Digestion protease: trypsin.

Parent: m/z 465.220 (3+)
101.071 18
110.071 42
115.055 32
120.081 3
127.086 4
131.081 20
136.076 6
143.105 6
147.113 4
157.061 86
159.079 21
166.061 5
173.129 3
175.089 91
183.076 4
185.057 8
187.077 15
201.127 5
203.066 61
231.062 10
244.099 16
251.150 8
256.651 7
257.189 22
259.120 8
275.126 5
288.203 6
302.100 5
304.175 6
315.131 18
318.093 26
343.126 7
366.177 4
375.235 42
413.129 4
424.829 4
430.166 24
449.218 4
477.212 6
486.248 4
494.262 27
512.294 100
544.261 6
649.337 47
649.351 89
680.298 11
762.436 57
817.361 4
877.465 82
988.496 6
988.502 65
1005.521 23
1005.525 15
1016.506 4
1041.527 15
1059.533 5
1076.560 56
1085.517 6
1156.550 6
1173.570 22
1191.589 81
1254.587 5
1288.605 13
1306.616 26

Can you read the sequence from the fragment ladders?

The uncharged mass of the precursor at m/z 465.220 (3+) is 1392.638 Da.

Beginning at water plus a proton (19.018), read the y ions from the C-terminus:
y2 288.203: +269.185 = maybe L/I + R; order not shown
y3 375.235: +87.032 = S
y4 512.294: +137.059 = H
y5 649.351: +137.057 = H
y6 762.436: +113.085 = L/I
y7 877.465: +115.029 = D
y8 1005.521: +128.056 = Q
y9 1076.560: +71.039 = A
y10 1191.589: +115.029 = D
y11 1306.616: +115.027 = D
From the last y ion up to MH+: 87.03 = S

b series, read from the N-terminus, beginning at a proton (1.007):
b2 203.066: +202.059 = maybe A + M, or C + V, or D + S; order not shown
b3 318.093: +115.027 = D

From these steps alone: SDDAQDLHHS[269.185 Da]. I and L are not distinguished.

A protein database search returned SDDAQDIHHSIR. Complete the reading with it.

269.185: IR, 269.185 by calculation
The peptide's calculated mass is 1392.638 Da.

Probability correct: 99%
Identified fragments: 288.203 -> y2+ | 375.235 -> y3+ | 512.294 -> y4+ | 256.651 -> y4++ | 649.351 -> y5+ | 762.436 -> y6+ | 877.465 -> y7+ | 1005.521 -> y8+ | 1076.560 -> y9+ | 1191.589 -> y10+ | 1306.616 -> y11+ | 203.066 -> b2+ | 318.093 -> b3+ | 988.496 -> y8-NH3+ | 494.262 -> y8-H2O++ | 1059.533 -> y9-NH3+ | 1173.570 -> y10-H2O+ | 1288.605 -> y11-H2O+ | 185.057 -> b2-H2O+ | 231.062 -> DD internal | 251.150 -> IH internal | 275.126 -> HH internal | 302.100 -> DDA internal | 315.131 -> DAQ internal | 366.177 -> DIH internal | 101.071 -> imm(Q) | 110.071 -> imm(H)